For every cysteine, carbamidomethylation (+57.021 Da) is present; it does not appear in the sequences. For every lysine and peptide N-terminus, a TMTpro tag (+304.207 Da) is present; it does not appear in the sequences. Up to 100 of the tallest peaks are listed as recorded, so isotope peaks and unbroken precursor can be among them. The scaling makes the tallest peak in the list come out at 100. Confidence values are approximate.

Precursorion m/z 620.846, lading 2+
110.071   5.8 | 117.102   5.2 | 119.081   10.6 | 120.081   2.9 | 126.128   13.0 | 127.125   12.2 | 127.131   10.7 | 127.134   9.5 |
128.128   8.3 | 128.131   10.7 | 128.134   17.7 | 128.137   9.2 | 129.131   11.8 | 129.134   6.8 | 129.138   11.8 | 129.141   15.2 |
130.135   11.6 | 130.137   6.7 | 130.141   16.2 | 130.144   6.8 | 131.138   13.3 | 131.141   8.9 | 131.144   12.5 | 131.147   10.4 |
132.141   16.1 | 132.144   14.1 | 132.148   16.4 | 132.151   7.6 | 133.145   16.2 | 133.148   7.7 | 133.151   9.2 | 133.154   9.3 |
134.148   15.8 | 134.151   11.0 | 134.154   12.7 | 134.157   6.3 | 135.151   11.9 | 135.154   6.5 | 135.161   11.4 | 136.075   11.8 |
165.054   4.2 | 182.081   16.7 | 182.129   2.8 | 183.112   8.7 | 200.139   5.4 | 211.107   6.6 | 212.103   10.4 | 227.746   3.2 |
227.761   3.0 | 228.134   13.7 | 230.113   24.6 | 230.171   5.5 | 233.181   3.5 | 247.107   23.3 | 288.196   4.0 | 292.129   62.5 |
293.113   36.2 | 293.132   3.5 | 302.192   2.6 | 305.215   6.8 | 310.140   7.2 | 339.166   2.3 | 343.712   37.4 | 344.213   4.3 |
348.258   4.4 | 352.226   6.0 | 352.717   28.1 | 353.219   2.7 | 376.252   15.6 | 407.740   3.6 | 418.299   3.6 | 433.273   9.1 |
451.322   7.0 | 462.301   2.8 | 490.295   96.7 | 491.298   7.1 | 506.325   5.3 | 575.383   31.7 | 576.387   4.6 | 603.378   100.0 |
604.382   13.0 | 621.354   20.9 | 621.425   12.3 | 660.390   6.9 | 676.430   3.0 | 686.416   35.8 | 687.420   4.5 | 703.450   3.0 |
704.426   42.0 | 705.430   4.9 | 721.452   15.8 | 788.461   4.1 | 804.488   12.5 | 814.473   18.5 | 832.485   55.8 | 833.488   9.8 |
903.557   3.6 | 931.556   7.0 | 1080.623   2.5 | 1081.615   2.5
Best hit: AGGITQVQY
Reliability: 99%
Modifications: only the fixed ones | Explained intensity: 81% | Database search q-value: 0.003 | Protein: Protein capicua homolog (CIC, Q96RK0) | Protein positions: 1728-1736 | Species: Homo sapiens | Precursor neutral mass: 1239.677 Da | Termini: one end was not made by the enzyme
Peaks accounted for:
* 126.128 = reporter
* 127.125 = reporter
* 127.131 = reporter
* 127.134 = reporter
* 128.128 = reporter
* 128.131 = reporter
* 128.134 = reporter
* 128.137 = reporter
* 129.131 = reporter
* 129.134 = reporter
* 129.138 = reporter
* 129.141 = reporter
* 130.135 = reporter
* 130.137 = reporter
* 130.141 = reporter
* 130.144 = reporter
* 131.138 = reporter
* 131.141 = reporter
* 131.144 = reporter
* 131.147 = reporter
* 132.141 = reporter
* 132.144 = reporter
* 132.148 = reporter
* 132.151 = reporter
* 133.145 = reporter
* 133.148 = reporter
* 133.151 = reporter
* 133.154 = reporter
* 134.148 = reporter
* 134.151 = reporter
* 134.154 = reporter
* 134.157 = reporter
* 135.151 = reporter
* 135.154 = reporter
* 135.161 = reporter
* 136.075 = imm. Y
* 182.081 = y1
* 200.139 = int QV-CO
* 212.103 = int TQ-H2O
* 228.134 = int QV
* 230.113 = int TQ
* 292.129 = y2-H2O
* 293.113 = y2-NH3
* 293.132 = y2-H2O isotope
* 305.215 = intact tag
* 310.140 = y2
* 348.258 = a1
* 376.252 = b1
* 433.273 = b2
* 462.301 = a3
* 490.295 = b3
* 491.298 = b3 isotope
* 575.383 = a4
* 576.387 = a4 isotope
* 603.378 = b4
* 604.382 = b4 isotope
* 676.430 = a5
* 686.416 = b5-H2O
* 687.420 = b5-H2O isotope
* 704.426 = b5
* 705.430 = b5 isotope
* 804.488 = a6
* 814.473 = b6-H2O
* 832.485 = b6
* 833.488 = b6 isotope
* 903.557 = a7
* 931.556 = b7

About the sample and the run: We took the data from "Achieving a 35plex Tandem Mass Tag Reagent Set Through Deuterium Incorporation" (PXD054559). Source species: Homo sapiens. Sample conditions: material: cells. The proteins were cleaved with trypsin. The technique used to fragment the peptides was HCD.